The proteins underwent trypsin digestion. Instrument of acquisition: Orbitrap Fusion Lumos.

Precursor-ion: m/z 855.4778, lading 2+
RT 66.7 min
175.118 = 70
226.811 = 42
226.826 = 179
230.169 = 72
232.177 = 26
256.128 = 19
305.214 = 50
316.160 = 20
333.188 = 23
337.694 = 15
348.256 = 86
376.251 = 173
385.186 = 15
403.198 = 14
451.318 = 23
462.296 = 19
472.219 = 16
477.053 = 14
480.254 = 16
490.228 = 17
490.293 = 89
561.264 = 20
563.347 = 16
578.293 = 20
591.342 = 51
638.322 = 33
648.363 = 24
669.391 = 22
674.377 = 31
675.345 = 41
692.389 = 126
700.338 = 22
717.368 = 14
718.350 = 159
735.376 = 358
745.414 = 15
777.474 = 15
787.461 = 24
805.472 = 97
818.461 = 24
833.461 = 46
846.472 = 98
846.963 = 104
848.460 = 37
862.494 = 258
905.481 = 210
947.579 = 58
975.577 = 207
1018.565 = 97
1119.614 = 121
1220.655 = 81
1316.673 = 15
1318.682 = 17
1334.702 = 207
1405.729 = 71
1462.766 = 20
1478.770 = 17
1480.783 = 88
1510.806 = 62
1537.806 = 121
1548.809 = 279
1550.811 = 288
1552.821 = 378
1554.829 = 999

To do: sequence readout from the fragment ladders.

The precursor at m/z 855.4778 with charge 2+ has a neutral mass of 1708.941 Da.

y ladder as read from the C-terminus, with water plus a proton (19.018) as the base:
y1 175.118: +156.100 = R
y3 333.188: +158.070 = a gap, perhaps A + S, or G + T
y4 480.254: +147.066 = F
y6 638.322: +158.068 = a gap, perhaps A + S, or G + T
y7 735.376: +97.054 = P
y8 848.460: +113.084 = L/I
y9 905.481: +57.021 = G
y10 1018.565: +113.084 = L/I
y11 1119.614: +101.049 = T
y12 1220.655: +101.041 = T
y13 1334.702: +114.047 = N
Intact peptide (MH+) less the final y ion: 375.25 = A with the terminal +304.21

From a start of one proton (1.007), the b ions read from the N-terminal end:
b1 376.251: +375.244 = A with the terminal +304.21
b2 490.293: +114.042 = N
b3 591.342: +101.049 = T
b4 692.389: +101.047 = T
b5 805.472: +113.083 = L/I
b6 862.494: +57.022 = G
b7 975.577: +113.083 = L/I

Reading, N- to C-terminus: (+304.21)-ANTTLGLP{158.068}F{158.070}R (unresolved stretches are given as masses). Leu and Ile weigh the same, so both are written L.

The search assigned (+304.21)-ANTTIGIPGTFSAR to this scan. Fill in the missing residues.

158.068 Da is GT, whose residues add up to 158.069.
158.070 Da is SA, whose residues add up to 158.069.
Calculated mass 1708.943 Da; observed 1708.941 Da.

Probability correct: 0.99
Fragment ions: 735.376 is y7, 862.494 is b6, 905.481 is y9, 975.577 is b7, 1334.702 is y13, 376.251 is b1, 718.350 is y7-NH3, 692.389 is b4, 1119.614 is y11, 846.963 is precursor-NH3++, 846.472 is precursor-H2O++, 1018.565 is y10, 805.472 is b5, 490.293 is b2, 348.256 is a1, 1220.655 is y12, 175.118 is y1, 947.579 is a7, 591.342 is b3, 305.214 is cleaved tag, 848.460 is y8, 638.322 is y6, 674.377 is b4-H2O, 787.461 is b5-H2O, 333.188 is y3, 316.160 is y3-NH3, 561.264 is internal PGTFSA, 462.296 is a2, 256.128 is internal PGT, 490.228 is internal PGTFS, 480.254 is y4, 563.347 is a3, 777.474 is a5, 717.368 is y7-H2O, 403.198 is internal PGTF